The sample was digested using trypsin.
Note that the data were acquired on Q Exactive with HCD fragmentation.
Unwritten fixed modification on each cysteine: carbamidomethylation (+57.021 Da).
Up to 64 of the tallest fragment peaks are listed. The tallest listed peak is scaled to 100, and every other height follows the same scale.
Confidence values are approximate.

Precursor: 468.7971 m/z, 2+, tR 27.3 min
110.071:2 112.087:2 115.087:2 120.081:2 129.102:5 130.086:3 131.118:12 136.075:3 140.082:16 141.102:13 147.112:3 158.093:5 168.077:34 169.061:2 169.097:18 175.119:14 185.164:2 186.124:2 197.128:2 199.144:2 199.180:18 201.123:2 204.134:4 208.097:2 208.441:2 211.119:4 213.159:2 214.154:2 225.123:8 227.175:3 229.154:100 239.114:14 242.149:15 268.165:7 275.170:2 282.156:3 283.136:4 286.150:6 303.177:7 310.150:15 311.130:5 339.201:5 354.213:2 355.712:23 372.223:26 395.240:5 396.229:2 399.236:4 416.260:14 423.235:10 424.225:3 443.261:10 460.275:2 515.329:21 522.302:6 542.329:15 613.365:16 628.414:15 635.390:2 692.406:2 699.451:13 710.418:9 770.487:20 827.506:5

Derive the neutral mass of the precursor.
Mass (neutral) 935.580 Da, computed as (m/z − 1.00728) × 2.

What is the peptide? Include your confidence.
- LIPAVAPAGK [confident]

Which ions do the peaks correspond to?
129.102 y1-H2O, 130.086 y1-NH3, 147.112 y1, 186.124 y2-H2O, 199.180 a2, 204.134 y2, 227.175 b2, 242.149 int(AVA), 268.165 int(PAV), 275.170 y3, 339.201 int(PAVA), 354.213 y4-H2O, 355.712 y8²⁺, 372.223 y4, 443.261 y5, 542.329 y6, 613.365 y7, 710.418 y8

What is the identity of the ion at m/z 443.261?
That's y5 at m/z 443.261, in other words the last 5 residues (APAGK), charge 1+.

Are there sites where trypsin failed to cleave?
Zero.

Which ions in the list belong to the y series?
y1, y2, y3, y4, y5, y6, y7 and y8.